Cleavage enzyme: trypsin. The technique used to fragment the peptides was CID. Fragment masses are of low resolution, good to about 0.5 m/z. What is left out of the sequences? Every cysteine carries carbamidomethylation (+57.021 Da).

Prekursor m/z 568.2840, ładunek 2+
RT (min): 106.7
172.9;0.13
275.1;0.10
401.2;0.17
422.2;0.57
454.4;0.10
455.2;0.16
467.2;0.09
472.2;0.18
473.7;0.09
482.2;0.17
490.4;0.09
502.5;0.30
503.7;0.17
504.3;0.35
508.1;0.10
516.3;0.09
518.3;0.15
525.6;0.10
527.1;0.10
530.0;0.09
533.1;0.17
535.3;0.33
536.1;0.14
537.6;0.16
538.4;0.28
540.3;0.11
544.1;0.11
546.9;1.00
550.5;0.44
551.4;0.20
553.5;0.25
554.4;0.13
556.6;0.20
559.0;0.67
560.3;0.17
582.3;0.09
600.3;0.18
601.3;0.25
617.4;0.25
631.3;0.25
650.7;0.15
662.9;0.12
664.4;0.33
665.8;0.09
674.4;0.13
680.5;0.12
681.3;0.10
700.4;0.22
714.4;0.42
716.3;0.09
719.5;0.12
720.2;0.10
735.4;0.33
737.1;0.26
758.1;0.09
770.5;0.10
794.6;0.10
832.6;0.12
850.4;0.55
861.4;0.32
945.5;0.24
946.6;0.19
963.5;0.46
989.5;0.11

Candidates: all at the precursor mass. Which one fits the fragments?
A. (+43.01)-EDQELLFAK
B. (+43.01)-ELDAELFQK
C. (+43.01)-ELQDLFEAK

B ((+43.01)-ELDAELFQK).

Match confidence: 0.90
Fragment assignments: 172.9 b1, 275.1 y2, 401.2 b3, 422.2 y3, 472.2 b4, 518.3 y4-NH3, 535.3 y4, 536.1 y4 iso1, 559.0 precursor-H2O++, 601.3 b5, 664.4 y5, 714.4 b6, 735.4 y6, 850.4 y7, 861.4 b7, 945.5 y8-H2O, 963.5 y8, 989.5 b8